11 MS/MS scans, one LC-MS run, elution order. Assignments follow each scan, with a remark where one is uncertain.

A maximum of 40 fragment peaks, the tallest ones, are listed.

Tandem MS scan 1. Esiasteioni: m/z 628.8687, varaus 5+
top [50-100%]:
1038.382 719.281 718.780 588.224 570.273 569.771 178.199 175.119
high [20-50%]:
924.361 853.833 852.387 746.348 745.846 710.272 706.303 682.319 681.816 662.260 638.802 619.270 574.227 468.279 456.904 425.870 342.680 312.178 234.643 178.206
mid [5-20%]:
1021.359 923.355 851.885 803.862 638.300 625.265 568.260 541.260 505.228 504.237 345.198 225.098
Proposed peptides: {"[TMT6plex]-DC[Carbamidomethyl]NSC[Carbamidomethyl]GDHFNPDGASHGGPQDTDRHR with an M+2 precursor": "almost certain"}
Modified residues: a TMT 6/10/11-plex tag on the N-terminus, carbamidomethylation on C2 and carbamidomethylation on C5; Matched intensity: 81%; Stretches of unproven order: C5-G6, F9-N10, P11-D12, G13-A14, G18-D21, T22-D23
Peak annotations:
| m/z | ion |
|---|---|
| 570.27 | y10^2 isotope |
| 1038.38 | b7 |
| 569.77 | y10^2 |
| 719.28 | b10^2 isotope |
| 588.22 | b8^2 |
| 718.78 | b10^2 |
| 175.12 | y1 |
| 342.68 | y5^2 |
| 746.35 | y14^2 isotope |
| 682.32 | y12^2 isotope |
| 745.85 | y14^2 |
| 425.87 | y11^3 |
| 619.27 | b3 |
| 706.30 | b4 |
| 852.39 | y16^2 isotope |
| 468.28 | y3 |
| 681.82 | y12^2 |
| 638.80 | y11^2 isotope |
| 312.18 | y2 |
| 710.27 | b10-NH3^2 |
| 234.64 | y3^2 |
| 924.36 | b6 isotope |
| 568.26 | y16^3 |
| 225.10 | int SH |
| 541.26 | y9^2 |
| 505.23 | b2 |
| 345.20 | b1 |
| 851.89 | y16^2 |
| 638.30 | y11^2 |
| 504.24 | y8-NH3^2 |
| 923.36 | b6 |
| 1021.36 | b7-NH3 |

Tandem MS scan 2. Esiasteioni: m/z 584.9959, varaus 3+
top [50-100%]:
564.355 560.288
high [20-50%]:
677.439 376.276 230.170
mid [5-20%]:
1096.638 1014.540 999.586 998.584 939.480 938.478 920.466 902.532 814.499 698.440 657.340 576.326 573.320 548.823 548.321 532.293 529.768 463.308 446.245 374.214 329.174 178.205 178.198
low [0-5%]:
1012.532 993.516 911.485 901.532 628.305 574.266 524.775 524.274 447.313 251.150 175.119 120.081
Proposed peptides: {"[TMT6plex]-SENPPPSHLTSK[TMT6plex] with an M+1 precursor": "almost certain"}
Modified residues: a TMT 6/10/11-plex tag on the N-terminus and a TMT 6/10/11-plex tag on K12; Matched intensity: 75%; Stretches of unproven order: S1-E2
Peak annotations:
| m/z | ion |
|---|---|
| 560.29 | b3 |
| 564.36 | y3 |
| 677.44 | y4 |
| 376.28 | y1 |
| 230.17 | intact tag |
| 463.31 | y2 |
| 446.25 | b2 |
| 939.48 | b7 isotope |
| 657.34 | b4 |
| 938.48 | b7 |
| 999.59 | y7 isotope |
| 998.58 | y7 |
| 548.82 | y8^2 isotope |
| 532.29 | a3 |
| 920.47 | b7-H2O |
| 814.50 | y5 |
| 548.32 | y8^2 |
| 902.53 | y6 isotope |
| 901.53 | y6 |
| 251.15 | int HL |

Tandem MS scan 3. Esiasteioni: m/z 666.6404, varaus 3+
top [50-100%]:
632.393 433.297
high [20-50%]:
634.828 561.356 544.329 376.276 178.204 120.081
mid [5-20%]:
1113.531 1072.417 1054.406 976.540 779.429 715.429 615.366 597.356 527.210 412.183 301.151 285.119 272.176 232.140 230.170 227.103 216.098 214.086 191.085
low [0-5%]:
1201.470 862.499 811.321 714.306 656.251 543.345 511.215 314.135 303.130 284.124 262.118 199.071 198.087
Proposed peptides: {"QSSPEGQDEGGFM[Oxidation]AQGK[TMT6plex]": "almost certain"}
Modified residues: oxidation on M13 and a TMT 6/10/11-plex tag on K17; Matched intensity: 82%; Stretches of unproven order: Q1-S2, P4-Q7, D8-G11
Peak annotations:
| m/z | ion |
|---|---|
| 433.30 | y2 |
| 632.39 | y4 |
| 561.36 | y3 |
| 120.08 | imm. F |
| 544.33 | y3-NH3 |
| 376.28 | y1 |
| 230.17 | intact tag |
| 715.43 | y5-CH4SO |
| 1054.41 | b11-H2O |
| 527.21 | int PEGQD |
| 227.10 | int PE |
| 412.18 | int PEGQ |
| 615.37 | y4-NH3 |
| 1072.42 | b11 |
| 976.54 | y8-CH4SO |
| 285.12 | b3-H2O |
| 216.10 | b2 |
| 779.43 | y5 |
| 811.32 | b8-H2O |
| 284.12 | int PEG |
| 198.09 | b2-H2O |
| 511.22 | b5-H2O |
| 199.07 | b2-NH3 |
| 543.35 | y3-H2O |
| 862.50 | y6-CH4SO |
| 1201.47 | b12-H2O |
| 262.12 | int GGF |
| 314.14 | int SPE |
| 656.25 | int PEGQDE |
| 303.13 | b3 |
| 714.31 | b7 |

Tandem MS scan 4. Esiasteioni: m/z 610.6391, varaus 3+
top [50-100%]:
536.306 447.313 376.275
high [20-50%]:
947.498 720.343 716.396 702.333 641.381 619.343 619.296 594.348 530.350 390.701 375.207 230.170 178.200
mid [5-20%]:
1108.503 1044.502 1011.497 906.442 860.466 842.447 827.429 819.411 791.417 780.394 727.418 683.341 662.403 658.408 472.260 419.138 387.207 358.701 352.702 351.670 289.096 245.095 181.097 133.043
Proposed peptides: {"[TMT6plex]-EPM[Dioxidation]TVSSDQM[Oxidation]AK[TMT6plex]": "highly likely"}
Modified residues: a TMT 6/10/11-plex tag on the N-terminus, dioxidation on M3, oxidation on M10 and a TMT 6/10/11-plex tag on K12; Matched intensity: 48%; Stretches of unproven order: E1-M3, S7-D8
Peak annotations:
| m/z | ion |
|---|---|
| 447.31 | y2 |
| 376.28 | y1 |
| 530.35 | y3-CH4SO |
| 720.34 | b4 |
| 230.17 | intact tag |
| 619.30 | b3 |
| 702.33 | b4-H2O |
| 947.50 | y7-CH4SO |
| 594.35 | y3 |
| 791.42 | a5 |
| 1108.50 | b8 |
| 819.41 | b5 |
| 658.41 | y4-CH4SO |
| 1011.50 | y7 |
| 906.44 | b6 |
| 860.47 | y6-CH4SO |

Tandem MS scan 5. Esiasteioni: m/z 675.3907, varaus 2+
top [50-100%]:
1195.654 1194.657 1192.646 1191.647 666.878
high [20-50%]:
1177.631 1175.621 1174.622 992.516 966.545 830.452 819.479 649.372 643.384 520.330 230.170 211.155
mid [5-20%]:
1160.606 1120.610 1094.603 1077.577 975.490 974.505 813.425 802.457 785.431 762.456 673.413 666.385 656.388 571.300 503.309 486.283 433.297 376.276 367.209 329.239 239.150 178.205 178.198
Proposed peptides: {"RVQFGIESGK[TMT6plex]": "almost certain"}
Modified residues: a TMT 6/10/11-plex tag on K10; Matched intensity: 40%; Stretches of unproven order: R1-V2
Peak annotations:
| m/z | ion |
|---|---|
| 666.88 | precursor-NH3^2 |
| 230.17 | intact tag |
| 819.48 | y6 |
| 520.33 | y3 |
| 830.45 | b7 |
| 649.37 | y4 |
| 966.55 | y7 |
| 376.28 | y1 |
| 239.15 | b2-NH3 |
| 1094.60 | y8 |
| 813.43 | b7-NH3 |
| 433.30 | y2 |
| 802.46 | y6-NH3 |
| 367.21 | b3-NH3 |
| 571.30 | b5-NH3 |
| 666.39 | precursor-H2O^2 |
| 762.46 | y5 |
| 974.51 | b9 |
| 1077.58 | y8-NH3 |

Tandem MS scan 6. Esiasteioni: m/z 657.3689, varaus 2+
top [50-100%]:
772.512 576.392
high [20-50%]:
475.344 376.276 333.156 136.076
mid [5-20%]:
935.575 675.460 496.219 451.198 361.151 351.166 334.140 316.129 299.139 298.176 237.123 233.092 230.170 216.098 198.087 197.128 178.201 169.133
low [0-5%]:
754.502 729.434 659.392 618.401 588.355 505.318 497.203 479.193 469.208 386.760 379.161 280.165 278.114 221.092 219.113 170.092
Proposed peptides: {"GGTYYPVTVK[TMT6plex]": "almost certain"}
Modified residues: a TMT 6/10/11-plex tag on K10; Matched intensity: 76%; Stretches of unproven order: G1-T3
Peak annotations:
| m/z | ion |
|---|---|
| 772.51 | y5 |
| 576.39 | y3 |
| 136.08 | imm. Y |
| 376.28 | y1 |
| 475.34 | y2 |
| 675.46 | y4 |
| 230.17 | intact tag |
| 169.13 | int PV-CO |
| 361.15 | b4-H2O |
| 935.58 | y6 |
| 198.09 | b3-H2O |
| 216.10 | b3 |
| 351.17 | a4 |
| 197.13 | int PV |
| 298.18 | int PVT |
| 754.50 | y5-H2O |
| 280.17 | int PVT-H2O |
| 379.16 | b4 |
| 386.76 | y5^2 |

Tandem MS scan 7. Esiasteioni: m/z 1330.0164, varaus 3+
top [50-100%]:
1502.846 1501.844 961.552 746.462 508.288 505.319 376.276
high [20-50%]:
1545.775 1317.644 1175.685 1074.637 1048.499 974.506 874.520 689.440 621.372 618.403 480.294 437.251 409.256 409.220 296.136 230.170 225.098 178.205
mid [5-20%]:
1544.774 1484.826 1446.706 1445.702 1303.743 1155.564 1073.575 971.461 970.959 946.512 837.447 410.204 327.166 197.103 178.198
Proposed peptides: {"[TMT6plex]-SHAISEHVEDAGVHSGDATLMLPTQTISQGAIEK[TMT6plex]": "highly likely"}
Modified residues: a TMT 6/10/11-plex tag on the N-terminus and a TMT 6/10/11-plex tag on K34; Matched intensity: 59%; Stretches of unproven order: S1-L22, P23-T24
Peak annotations:
| m/z | ion |
|---|---|
| 961.55 | y7 |
| 746.46 | y5 |
| 1502.85 | y12 isotope |
| 1501.84 | y12 |
| 376.28 | y1 |
| 505.32 | y2 |
| 618.40 | y3 |
| 230.17 | intact tag |
| 1074.64 | y8 |
| 1175.69 | y9 |
| 225.10 | int HS |
| 874.52 | y6 |
| 689.44 | y4 |
| 409.22 | int HAIS |
| 1303.74 | y10 |
| 1484.83 | y12-NH3 |
| 197.10 | int HS-CO |
| 327.17 | int PTQ |

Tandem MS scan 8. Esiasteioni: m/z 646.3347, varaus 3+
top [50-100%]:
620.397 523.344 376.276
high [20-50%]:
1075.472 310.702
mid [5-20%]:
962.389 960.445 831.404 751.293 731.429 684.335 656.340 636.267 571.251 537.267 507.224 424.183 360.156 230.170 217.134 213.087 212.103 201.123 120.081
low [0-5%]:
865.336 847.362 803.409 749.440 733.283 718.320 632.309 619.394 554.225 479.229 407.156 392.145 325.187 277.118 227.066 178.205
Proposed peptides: {"IPNPDFFEDLEPFK[TMT6plex]": "almost certain"}
Modified residues: a TMT 6/10/11-plex tag on K14; Matched intensity: 89%; Stretches of unproven order: I1-N3, P4-D5
Peak annotations:
| m/z | ion |
|---|---|
| 620.40 | y3 |
| 523.34 | y2 |
| 376.28 | y1 |
| 1075.47 | b9 |
| 310.70 | y3^2 |
| 751.29 | int PDFFED |
| 120.08 | imm. F |
| 684.34 | b6 |
| 230.17 | intact tag |
| 831.40 | b7 |
| 360.16 | int PDF |
| 212.10 | int PN |
| 537.27 | b5 |
| 731.43 | y4-H2O |
| 656.34 | a6 |
| 424.18 | int FFE |
| 571.25 | int PNPDF |
| 960.45 | b8 |
| 636.27 | int PDFFE |
| 213.09 | int PD |
| 507.22 | int PDFF |
| 803.41 | a7 |
| 718.32 | int PNPDFF |
| 325.19 | b3 |
| 749.44 | y4 |
| 392.15 | int FED |
| 277.12 | int FE |

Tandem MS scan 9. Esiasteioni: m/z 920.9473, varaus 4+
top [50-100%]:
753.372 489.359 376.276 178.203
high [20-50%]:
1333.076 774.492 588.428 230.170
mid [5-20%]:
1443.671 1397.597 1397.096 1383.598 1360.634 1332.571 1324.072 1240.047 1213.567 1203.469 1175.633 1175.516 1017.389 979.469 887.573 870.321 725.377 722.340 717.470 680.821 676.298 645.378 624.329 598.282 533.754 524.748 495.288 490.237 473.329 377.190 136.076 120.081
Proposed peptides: {"[TMT6plex]-QHEEPESFFTWFTDHSDAGADELGEVIK[TMT6plex] with an M+1 precursor": "almost certain"}
Modified residues: a TMT 6/10/11-plex tag on the N-terminus and a TMT 6/10/11-plex tag on K28; Matched intensity: 80%; Stretches of unproven order: Q1-H2, P5-E6, T10-D17, A18-D21
Peak annotations:
| m/z | ion |
|---|---|
| 489.36 | y2 |
| 376.28 | y1 |
| 753.37 | b4 |
| 774.49 | y5 |
| 588.43 | y3 |
| 1333.08 | b21^2 isotope |
| 230.17 | intact tag |
| 1397.60 | b22^2 isotope |
| 524.75 | b7-H2O^2 |
| 1175.52 | b17^2 |
| 624.33 | b3 |
| 717.47 | y4 |
| 120.08 | imm. F |
| 1332.57 | b21^2 |
| 598.28 | b8-H2O^2 |
| 377.19 | b4^2 |
| 490.24 | b6^2 |
| 722.34 | b10-H2O^2 |
| 1324.07 | b21-NH3^2 |
| 533.75 | b7^2 |
| 1213.57 | b8 |
| 1360.63 | b9 |
| 495.29 | b2 |
| 979.47 | b6 |
| 1397.10 | b22^2 |
| 887.57 | y6 |
| 680.82 | b9^2 |
| 1443.67 | b10-H2O |
| 725.38 | a4 |

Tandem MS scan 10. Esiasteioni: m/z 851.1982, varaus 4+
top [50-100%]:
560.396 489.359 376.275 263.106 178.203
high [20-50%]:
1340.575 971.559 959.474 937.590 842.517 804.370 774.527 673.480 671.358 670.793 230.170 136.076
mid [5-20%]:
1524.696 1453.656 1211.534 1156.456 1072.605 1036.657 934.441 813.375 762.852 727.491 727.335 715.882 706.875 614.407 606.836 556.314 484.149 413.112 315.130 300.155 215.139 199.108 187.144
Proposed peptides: {"LADLM[Oxidation]EQHQEELATIEALDAGAVYTLALK[TMT6plex]": "highly likely"}
Modified residues: oxidation on M5 and a TMT 6/10/11-plex tag on K29; Matched intensity: 64%; Stretches of unproven order: L1-D3, L4-E10, I15-E16, A17-A22
Peak annotations:
| m/z | ion |
|---|---|
| 376.28 | y1 |
| 489.36 | y2 |
| 560.40 | y3 |
| 937.59 | y6 |
| 673.48 | y4 |
| 670.79 | b11^2 |
| 774.53 | y5 |
| 804.37 | b14-H2O^2 |
| 1340.58 | b11 |
| 136.08 | imm. Y |
| 230.17 | intact tag |
| 300.16 | b3 |
| 727.34 | b12^2 |
| 1453.66 | b12 |
| 1524.70 | b13 |
| 215.14 | int TI |
| 1211.53 | b10 |
| 315.13 | int DAGA |
| 1036.66 | y7 |
| 762.85 | b13^2 |
| 187.14 | int TI-CO |
| 813.38 | b14^2 |
| 934.44 | b16^2 |

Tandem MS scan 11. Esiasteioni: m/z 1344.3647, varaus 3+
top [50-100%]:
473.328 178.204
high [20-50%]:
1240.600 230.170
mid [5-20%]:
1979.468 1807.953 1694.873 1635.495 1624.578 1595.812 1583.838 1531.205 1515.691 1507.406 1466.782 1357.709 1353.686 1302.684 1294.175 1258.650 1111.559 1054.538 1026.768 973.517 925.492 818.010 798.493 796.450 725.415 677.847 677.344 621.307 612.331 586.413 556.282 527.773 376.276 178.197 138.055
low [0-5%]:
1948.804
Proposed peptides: {"[TMT6plex]-GGPGGGLAEEGELIEVIHLNLDDAQAFADNPDIPK[TMT6plex] with an M+1 precursor": "more likely than not", "[TMT6plex]-GGPGGGLAEEGELIEVIHLN[Deamidated]LDDAQAFADNPDIPK[TMT6plex]": "less likely"}
Peak annotations under the best match:
| m/z | ion |
|---|---|
| 473.33 | y2 |
| 230.17 | intact tag |
| 1240.60 | b12 |
| 376.28 | y1 |
| 1353.69 | b13 |
| 1694.87 | b16 |
| 925.49 | b9 |
| 586.41 | y3 |
| 798.49 | y5 |
| 796.45 | b8 |
| 1054.54 | b10 |
| 725.42 | b7 |
| 1807.95 | b17 |
| 1595.81 | b15 |
| 1466.78 | b14 |
| 612.33 | b6 |
| 1111.56 | b11 |

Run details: In terms of species, the sample is from Mus musculus. Sample conditions: run type: fraction series; material: liver; genotype: Hlcs floxed; time: 24 h fasted; tmt mix: eGFP-injected control and iCre-injected Hlcs liver knockout; fraction: 15. Enzymatic digestion was performed using trypsin. Peptides were fragmented with HCD and the spectra were recorded on Orbitrap Fusion Lumos.